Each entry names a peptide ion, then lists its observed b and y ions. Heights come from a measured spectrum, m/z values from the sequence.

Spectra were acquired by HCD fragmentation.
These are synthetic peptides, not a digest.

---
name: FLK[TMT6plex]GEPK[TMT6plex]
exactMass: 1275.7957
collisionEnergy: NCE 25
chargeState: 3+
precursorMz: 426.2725
mz_values: [237.168, 261.160, 309.712, 338.223, 376.276, 402.744, 473.328, 508.829, 565.371, 602.371, 618.418, 659.393, 675.439, 804.482]
intensity_values: [250, 70, 70, 20, 90, 70, 999, 350, 30, 10, 50, 50, 20, 90]
assignment: ["y2²⁺", "b2", "b3²⁺", "b4²⁺", "y1", "b5²⁺", "y2", "y5²⁺", "y6²⁺", "y3", "b3", "y4", "b4", "b5"]

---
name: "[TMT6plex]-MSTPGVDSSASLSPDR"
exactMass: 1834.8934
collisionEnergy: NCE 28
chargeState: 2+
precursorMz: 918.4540
mz_values: [175.119, 361.211, 387.199, 448.243, 474.231, 549.290, 587.315, 644.312, 674.347, 703.365, 802.433, 832.416, 917.460, 1004.492, 1034.475, 1091.524, 1162.561, 1190.565, 1249.593, 1287.618, 1362.677, 1388.665, 1475.697, 1661.789]
intensity_values: [809, 539, 160, 330, 120, 999, 40, 40, 50, 40, 160, 40, 919, 50, 130, 40, 40, 60, 60, 769, 110, 120, 240, 200]
assignment: ["y1", "b1", "y3", "b2", "y4", "b3", "y5", "y13²⁺", "y6", "b5", "b6", "y8", "b7", "b8", "y10", "b9", "b10", "y12", "b11", "y13", "b12", "y14", "y15", "b15"]

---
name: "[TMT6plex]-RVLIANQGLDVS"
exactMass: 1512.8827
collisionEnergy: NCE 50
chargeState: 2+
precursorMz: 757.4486
mz_values: [106.050, 205.118, 386.271, 448.798, 485.340, 512.827, 541.338, 598.424, 711.508, 782.545, 896.588, 1024.646, 1081.668]
intensity_values: [37, 87, 999, 549, 300, 175, 75, 450, 262, 187, 350, 50, 37]
assignment: ["y1", "y2", "b1", "b6²⁺", "b2", "b7²⁺", "b8²⁺", "b3", "b4", "b5", "b6", "b7", "b8"]

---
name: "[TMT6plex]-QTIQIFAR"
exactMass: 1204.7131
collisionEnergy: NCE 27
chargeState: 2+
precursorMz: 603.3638
mz_values: [175.119, 246.156, 358.229, 393.224, 459.276, 572.361, 634.367, 700.419, 747.451, 813.503, 848.499, 960.572, 1031.609]
intensity_values: [999, 90, 709, 120, 190, 200, 230, 579, 180, 649, 729, 500, 340]
assignment: ["y1", "y2", "b1", "y3", "b2", "b3", "y5", "b4", "y6", "b5", "y7", "b6", "b7"]

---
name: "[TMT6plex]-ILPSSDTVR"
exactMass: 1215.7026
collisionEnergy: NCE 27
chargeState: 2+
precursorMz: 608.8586
mz_values: [175.119, 274.187, 343.254, 375.235, 456.338, 640.423, 727.455, 761.379, 842.482, 874.463, 943.530, 1042.598]
intensity_values: [490, 60, 619, 999, 739, 50, 30, 629, 649, 420, 160, 130]
assignment: ["y1", "y2", "b1", "y3", "b2", "b4", "b5", "y7", "b6", "y8", "b7", "b8"]

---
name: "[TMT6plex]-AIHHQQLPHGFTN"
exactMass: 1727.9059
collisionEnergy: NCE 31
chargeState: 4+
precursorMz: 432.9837
mz_values: [133.061, 234.108, 272.827, 276.179, 288.132, 301.207, 315.514, 344.708, 385.559, 408.738, 414.291, 431.246, 439.215, 450.253, 472.767, 499.276, 529.309, 532.958, 551.350, 577.835, 646.365, 674.875, 688.409, 1057.610]
intensity_values: [250, 10, 10, 20, 40, 30, 70, 160, 10, 290, 120, 529, 10, 999, 509, 150, 569, 60, 370, 180, 70, 70, 50, 20]
assignment: ["y1", "y2", "b5³⁺", "b3²⁺", "y5²⁺", "b1", "b6³⁺", "b4²⁺", "b8³⁺", "b5²⁺", "b2", "b9³⁺", "y11³⁺", "b10³⁺", "b6²⁺", "b11³⁺", "b7²⁺", "b12³⁺", "b3", "b8²⁺", "b9²⁺", "b10²⁺", "b4", "b7"]